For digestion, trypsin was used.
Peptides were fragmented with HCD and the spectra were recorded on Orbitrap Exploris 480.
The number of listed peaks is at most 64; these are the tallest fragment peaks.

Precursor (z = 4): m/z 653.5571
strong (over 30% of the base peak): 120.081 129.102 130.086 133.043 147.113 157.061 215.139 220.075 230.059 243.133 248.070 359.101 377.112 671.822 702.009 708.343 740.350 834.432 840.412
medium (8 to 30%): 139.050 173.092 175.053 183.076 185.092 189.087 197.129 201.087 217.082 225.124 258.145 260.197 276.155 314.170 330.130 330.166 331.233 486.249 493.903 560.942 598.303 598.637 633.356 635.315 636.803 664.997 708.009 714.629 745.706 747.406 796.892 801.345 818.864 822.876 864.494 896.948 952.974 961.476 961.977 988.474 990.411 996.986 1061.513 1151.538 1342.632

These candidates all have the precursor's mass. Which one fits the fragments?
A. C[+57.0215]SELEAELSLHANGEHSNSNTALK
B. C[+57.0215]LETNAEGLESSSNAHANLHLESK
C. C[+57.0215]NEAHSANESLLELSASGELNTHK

A - C[+57.0215]SELEAELSLHANGEHSNSNTALK. Tally of matched b and y ions: 23 for A, 3 for B and 1 for C.

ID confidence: near certain
Annotation:
- 129.10: y1-H2O
- 130.09: y1-NH3
- 133.04: a1
- 147.11: y1
- 173.09: internal TA
- 183.08: internal EA-H2O
- 189.09: internal SE-CO
- 201.09: internal EA
- 215.14: internal EL-CO
- 217.08: internal SE
- 220.08: a2
- 225.12: internal EL-H2O
- 230.06: b2-H2O
- 243.13: internal EL
- 248.07: b2
- 260.20: y2
- 314.17: internal LEA
- 330.13: internal EAE
- 330.17: internal SEL
- 331.23: y3
- 359.10: b3-H2O
- 377.11: b3
- 486.25: y9^2
- 493.90: y14^3
- 598.30: y17^3
- 598.64: y17^3 iso1
- 633.36: y6
- 665.00: y19^3
- 671.82: y13^2
- 708.01: y20^3
- 708.34: y20^3 iso1
- 740.35: y14^2
- 745.71: y21^3
- 747.41: y7
- 796.89: y15^2
- 834.43: y8
- 840.41: y16^2
- 896.95: y17^2
- 961.48: y18^2
- 961.98: y18^2 iso1
- 988.47: y19-NH3^2
- 996.99: y19^2
- 1061.51: y20^2
- 1342.63: y13